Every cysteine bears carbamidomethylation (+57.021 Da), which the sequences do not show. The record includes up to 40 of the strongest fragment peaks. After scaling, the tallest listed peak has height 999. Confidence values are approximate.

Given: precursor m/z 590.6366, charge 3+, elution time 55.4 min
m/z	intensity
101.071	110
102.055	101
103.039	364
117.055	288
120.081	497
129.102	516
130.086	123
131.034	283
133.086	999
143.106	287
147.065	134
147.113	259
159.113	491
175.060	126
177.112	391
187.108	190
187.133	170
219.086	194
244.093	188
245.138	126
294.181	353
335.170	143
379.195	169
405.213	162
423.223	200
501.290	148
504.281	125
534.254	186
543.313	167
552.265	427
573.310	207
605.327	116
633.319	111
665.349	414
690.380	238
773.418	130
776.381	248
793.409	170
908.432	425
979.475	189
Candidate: SVKIDFTADQIEEFK
Match confidence: very strong, 99%
Mods: none
Calculated mass: 1768.8883 Da
Precursor error: -0.2 ppm
Cleavages seen: 11 of 14
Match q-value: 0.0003
Protein match: Myosin light chain 4 (MYL4, P12829)
Species: Homo sapiens
Measured neutral mass: 1768.888 Da
Order taken from the database: S1-V2, K3-D5
Peak annotations: 147.113 y_1; 294.181 y_2; 423.223 y_3; 552.265 y_4; 665.349 y_5; 793.409 y_6; 908.432 y_7; 979.475 y_8; 187.108 b_2; 543.313 b_5; 690.380 b_6; 129.102 y_1-H2O; 130.086 y_1-NH3; 405.213 y_3-H2O; 534.254 y_4-H2O; 776.381 y_6-NH3; 773.418 b_7-H2O; 159.113 a_2; 244.093 DQ internal; 504.281 KIDF internal; 101.071 Imm-Q; 102.055 Imm-E; 120.081 Imm-F

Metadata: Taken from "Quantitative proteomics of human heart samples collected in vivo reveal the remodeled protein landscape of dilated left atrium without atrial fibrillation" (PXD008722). Organism of origin: Homo sapiens. Sample conditions: material: right atrium biopsy; clinical group: mitral valve regurgitation; fraction: 9. Cleaved with trypsin. Fragmentation: HCD; instrument: Q Exactive.